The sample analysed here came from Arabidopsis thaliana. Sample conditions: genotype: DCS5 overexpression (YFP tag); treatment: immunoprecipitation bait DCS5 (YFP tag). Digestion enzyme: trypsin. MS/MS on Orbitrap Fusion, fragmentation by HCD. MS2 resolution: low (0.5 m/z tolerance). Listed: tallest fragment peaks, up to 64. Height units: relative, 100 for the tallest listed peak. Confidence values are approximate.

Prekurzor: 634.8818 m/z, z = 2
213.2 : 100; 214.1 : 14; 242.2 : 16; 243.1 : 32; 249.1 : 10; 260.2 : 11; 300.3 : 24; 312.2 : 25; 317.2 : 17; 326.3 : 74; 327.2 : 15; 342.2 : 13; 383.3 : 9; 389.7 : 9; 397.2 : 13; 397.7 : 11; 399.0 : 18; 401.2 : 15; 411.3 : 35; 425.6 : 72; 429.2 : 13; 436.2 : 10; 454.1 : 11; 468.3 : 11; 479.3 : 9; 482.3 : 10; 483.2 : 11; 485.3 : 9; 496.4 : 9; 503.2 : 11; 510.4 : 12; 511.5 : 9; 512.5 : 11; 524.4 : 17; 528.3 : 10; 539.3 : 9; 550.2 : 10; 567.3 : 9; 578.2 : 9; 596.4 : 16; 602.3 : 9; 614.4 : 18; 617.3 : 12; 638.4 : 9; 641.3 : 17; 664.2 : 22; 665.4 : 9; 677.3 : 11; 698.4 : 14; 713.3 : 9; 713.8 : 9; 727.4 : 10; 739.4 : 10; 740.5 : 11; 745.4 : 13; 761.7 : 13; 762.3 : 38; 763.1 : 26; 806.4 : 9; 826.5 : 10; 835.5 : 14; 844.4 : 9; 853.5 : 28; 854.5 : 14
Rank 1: LVLVVGGTGGVGQL (0.99)
Elemental formula: C57H101N15O17
Precursor mass error: -0.7 ppm
Matched intensity: 34%
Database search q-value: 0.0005
Observed mass: 1267.749 Da
Peptide ends: one end was not made by the enzyme
Order not shown by the fragments: L1-V2, Q13-L14
Fragment annotation:
213.2 → b2
326.3 → b3
853.5 → b10
614.4 → y7-17
317.2 → y3
524.4 → b5
242.2 → y2-18
854.5 → b10+i
835.5 → b10-18
745.4 → y9
260.2 → y2
739.4 → b8
727.4 → y9-18
496.4 → a5
638.4 → b7
844.4 → y10